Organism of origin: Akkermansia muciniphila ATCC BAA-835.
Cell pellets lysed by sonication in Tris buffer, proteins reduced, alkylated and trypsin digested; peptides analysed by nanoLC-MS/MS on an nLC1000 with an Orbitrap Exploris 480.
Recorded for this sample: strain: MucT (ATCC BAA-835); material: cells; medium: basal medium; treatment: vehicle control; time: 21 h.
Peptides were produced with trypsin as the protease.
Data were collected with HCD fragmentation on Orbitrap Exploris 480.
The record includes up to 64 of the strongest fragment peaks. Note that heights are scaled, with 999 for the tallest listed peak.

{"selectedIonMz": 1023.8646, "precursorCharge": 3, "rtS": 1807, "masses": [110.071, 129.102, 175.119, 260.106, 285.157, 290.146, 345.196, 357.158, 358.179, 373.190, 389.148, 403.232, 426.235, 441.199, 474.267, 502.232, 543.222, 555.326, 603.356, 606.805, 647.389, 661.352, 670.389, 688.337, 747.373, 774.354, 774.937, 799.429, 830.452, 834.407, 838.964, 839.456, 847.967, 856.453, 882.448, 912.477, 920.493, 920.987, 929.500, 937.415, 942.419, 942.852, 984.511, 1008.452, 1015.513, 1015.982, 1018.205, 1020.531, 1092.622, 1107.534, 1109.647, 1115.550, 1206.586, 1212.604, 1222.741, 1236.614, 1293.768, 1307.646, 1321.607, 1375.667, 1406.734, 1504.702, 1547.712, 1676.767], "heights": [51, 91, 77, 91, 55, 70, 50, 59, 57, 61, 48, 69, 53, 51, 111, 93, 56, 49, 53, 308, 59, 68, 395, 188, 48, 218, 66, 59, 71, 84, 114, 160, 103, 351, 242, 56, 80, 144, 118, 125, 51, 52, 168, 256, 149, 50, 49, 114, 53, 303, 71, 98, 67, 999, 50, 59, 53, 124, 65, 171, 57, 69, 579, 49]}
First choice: QKHLKFDVILANGTEYPMQGEPVAIDR
Confidence: tentative
Close rivals: QKHIKFDVILANGTEYPMQGEPVAIDR (tentative)
Neutral mass: 3068.572 Da
Peak labels (best match): y1 at 175.119, y2 at 290.146, y3 at 403.232, y4 at 474.267, y6 at 670.389, y7 at 799.429, y8 at 856.453, y9 at 984.511, y10 at 1115.550, y11 at 1212.604, y11²⁺ at 606.805, y12 at 1375.667, y12²⁺ at 688.337, y13 at 1504.702, b9 at 1109.647, b9²⁺ at 555.326, b10 at 1222.741, b11 at 1293.768, b11²⁺ at 647.389, b15²⁺ at 847.967, b16²⁺ at 929.500, b9-NH3 at 1092.622, b10-NH3²⁺ at 603.356, b14-NH3²⁺ at 774.937, b15-H2O²⁺ at 838.964, b15-NH3²⁺ at 839.456, b16-H2O²⁺ at 920.493, b16-NH3²⁺ at 920.987, internal MQ at 260.106, internal PMQ at 357.158, internal PMQGE at 543.222, imm H at 110.071
Likely co-fragmented peptide: QGVPLM(+15.99)VAESPYVGTGIEGK (2+), giving b3 at 285.157, y7 at 661.352, y10 at 1020.531, y12 at 1236.614, y13 at 1307.646